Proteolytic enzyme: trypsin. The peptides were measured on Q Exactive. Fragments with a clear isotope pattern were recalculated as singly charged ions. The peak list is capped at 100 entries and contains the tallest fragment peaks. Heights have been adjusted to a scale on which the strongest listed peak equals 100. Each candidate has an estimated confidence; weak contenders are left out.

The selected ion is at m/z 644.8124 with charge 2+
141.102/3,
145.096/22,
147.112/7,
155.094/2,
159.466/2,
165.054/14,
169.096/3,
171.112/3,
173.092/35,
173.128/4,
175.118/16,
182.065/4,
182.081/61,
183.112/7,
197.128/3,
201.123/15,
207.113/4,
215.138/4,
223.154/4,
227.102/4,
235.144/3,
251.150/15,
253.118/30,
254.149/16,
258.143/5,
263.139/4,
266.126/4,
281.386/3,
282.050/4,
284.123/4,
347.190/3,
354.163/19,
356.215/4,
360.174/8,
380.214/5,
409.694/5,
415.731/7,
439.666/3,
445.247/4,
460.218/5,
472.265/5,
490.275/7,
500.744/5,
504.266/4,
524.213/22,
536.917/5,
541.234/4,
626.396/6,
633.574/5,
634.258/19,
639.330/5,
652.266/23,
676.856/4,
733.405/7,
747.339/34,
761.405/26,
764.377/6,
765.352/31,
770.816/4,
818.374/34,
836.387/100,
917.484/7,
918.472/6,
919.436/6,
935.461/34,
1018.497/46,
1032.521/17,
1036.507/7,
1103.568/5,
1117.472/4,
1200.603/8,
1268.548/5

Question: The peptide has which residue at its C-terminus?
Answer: It is tyrosine (Y).

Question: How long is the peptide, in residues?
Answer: The peptide is 11 residues long.

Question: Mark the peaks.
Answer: 182.081 y1, 253.118 y2, 354.163 y3, 524.213 b4, 652.266 b5, 765.352 b6, 836.387 b7, 935.461 b8, 1036.507 b9, 634.258 b5-H2O, 747.339 b6-H2O, 818.374 b7-H2O, 409.694 b7-H2O++, 1018.497 b9-H2O, 145.096 internal-TA-CO, 171.112 internal-AV, 173.092 internal-TA, 173.128 internal-VT-CO, 183.112 internal-VT-H2O, 201.123 internal-VT, 266.126 internal-QH

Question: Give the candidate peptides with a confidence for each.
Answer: EEQHQLAVTAY (0.99)

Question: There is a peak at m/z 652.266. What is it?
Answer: The identity of the m/z 652.266 peak is b5: the first 5 residues (EEQHQ), charge 1+.